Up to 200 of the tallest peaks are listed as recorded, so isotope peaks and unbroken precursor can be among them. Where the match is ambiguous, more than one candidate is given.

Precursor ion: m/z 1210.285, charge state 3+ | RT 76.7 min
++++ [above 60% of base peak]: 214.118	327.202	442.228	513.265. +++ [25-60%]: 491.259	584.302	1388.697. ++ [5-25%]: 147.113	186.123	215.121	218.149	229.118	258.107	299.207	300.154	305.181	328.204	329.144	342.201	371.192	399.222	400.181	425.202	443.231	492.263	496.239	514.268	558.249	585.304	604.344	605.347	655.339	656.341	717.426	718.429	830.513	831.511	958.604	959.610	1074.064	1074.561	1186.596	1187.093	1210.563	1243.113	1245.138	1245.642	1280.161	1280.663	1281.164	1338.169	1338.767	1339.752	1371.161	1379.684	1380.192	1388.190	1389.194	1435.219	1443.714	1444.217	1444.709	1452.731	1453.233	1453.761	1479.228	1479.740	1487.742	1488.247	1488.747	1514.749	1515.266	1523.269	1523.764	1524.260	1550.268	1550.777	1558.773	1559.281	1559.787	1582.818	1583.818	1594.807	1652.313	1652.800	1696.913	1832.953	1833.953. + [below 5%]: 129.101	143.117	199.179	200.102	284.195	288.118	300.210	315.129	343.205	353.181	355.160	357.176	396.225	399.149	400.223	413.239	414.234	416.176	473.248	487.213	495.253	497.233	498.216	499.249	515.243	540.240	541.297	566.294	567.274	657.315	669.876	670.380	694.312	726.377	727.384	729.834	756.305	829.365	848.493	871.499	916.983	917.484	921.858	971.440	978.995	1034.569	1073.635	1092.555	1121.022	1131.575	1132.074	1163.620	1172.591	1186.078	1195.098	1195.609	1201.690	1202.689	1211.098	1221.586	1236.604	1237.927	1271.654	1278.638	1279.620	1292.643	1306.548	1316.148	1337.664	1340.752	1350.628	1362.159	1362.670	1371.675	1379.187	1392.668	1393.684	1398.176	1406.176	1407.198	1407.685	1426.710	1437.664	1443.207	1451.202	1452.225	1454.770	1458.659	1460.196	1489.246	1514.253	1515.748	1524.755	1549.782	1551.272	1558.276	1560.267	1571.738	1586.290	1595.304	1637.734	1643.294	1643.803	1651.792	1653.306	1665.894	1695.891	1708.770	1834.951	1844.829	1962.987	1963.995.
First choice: [Carbamyl]-GLIDAAAAQTDAVQDALEHLEDHQDKLLLWSAK 0.99
Molecular formula: C158H250N44O54
Monoisotopic mass: 3627.8169 Da
Explained intensity: 73%
Bonds covered: 25 of 32
Protein: Laminin subunit alpha-1 (LAMA1, P25391)
Residues: 1815-1847
Taxon: Homo sapiens
Observed mass: 3627.833 Da
What each peak is: b4 (442.23), b5 (513.27), b2 (214.12), b3 (327.20), b6 (584.30), y4 (491.26), y24(2+) M+1 (1388.70), y26(2+) M+1 (1488.25), y26(2+) M+2 (1488.75), y5 (604.34), y27(2+) M+2 (1524.26), b5 M+1 (514.27), y27(2+) M+1 (1523.76), b7 (655.34), y22(2+) M+1 (1280.66), a3 (299.21), a2 (186.12), y25-NH3(2+) M+1 (1444.22), y24(2+) M+2 (1389.19), y8 (958.60), b4 M+1 (443.23), y6 (717.43), internal LID (342.20), internal IDA (300.15), b6 M+1 (585.30), y23(2+) M+1 (1338.17), y3 (305.18), y22(2+) M+2 (1281.16), y26(2+) (1487.74), internal DAAA (329.14), y7 (830.51), y25-NH3(2+) M+2 (1444.71), y20-NH3(2+) M+1 (1187.09), internal ID (229.12), y25-NH3(2+) (1443.71), y24(2+) (1388.19), internal DAA (258.11), y24-NH3(2+) (1379.68), y22(2+) (1280.16), b3 M+1 (328.20), y27(2+) (1523.27), y15 M+1 (1833.95), y25(2+) M+1 (1452.73), internal IDAA (371.19), y5 M+1 (605.35), y4 M+1 (492.26), y27-NH3(2+) (1514.75), y8 M+1 (959.61), y20-NH3(2+) (1186.60), y25(2+) M+2 (1453.23), y15 (1832.95), y26-NH3(2+) M+1 (1479.74), y1 (147.11), y24-NH3(2+) M+1 (1380.19), b2 M+1 (215.12), y7 M+1 (831.51), y13 M+1 (1583.82), b7 M+1 (656.34), y6 M+1 (718.43), y13 (1582.82), y2 (218.15), y26-NH3(2+) (1479.23), y27(2+) M+3 (1524.76), y20(2+) M+1 (1195.61), internal AQTD (416.18), y15(2+) (916.98), y14 (1695.89), y15(2+) M+1 (917.48), y11(2+) (669.88), y23(2+) (1337.66), y24-H2O(2+) (1379.19), y1-H2O (129.10), y26(2+) M+3 (1489.25), internal TDA (288.12), y10 M+1 (1202.69), y28-H2O(2+) (1549.78), y11(2+) M+1 (670.38), b5-H2O (495.25), y10 (1201.69), y30-NH3(2+) (1643.29), a3 M+1 (300.21), y25(2+) (1452.23), y30-NH3(2+) M+1 (1643.80), y15 M+2 (1834.95), y25-H2O(2+) (1443.21), y9 (1073.64), y4-H2O (473.25), b8 (726.38), y27-H2O(2+) (1514.25), internal AQ (200.10), internal LID M+1 (343.21), b6-H2O (566.29), internal QDA (315.13), y22-NH3(2+) (1271.65), internal LIDA (413.24), a4 (414.23), y20(2+) (1195.10)

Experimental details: The sample comes from Homo sapiens. Experimental condition: clinical group: histologically normal; time: fetal; material: testis; extract: basic reversed-phase peptide fractionation; method: basic reversed-phase fractionation, LTQ Orbitrap Elite; fraction: 28. Digestion protease: trypsin. Fragmentation | HCD.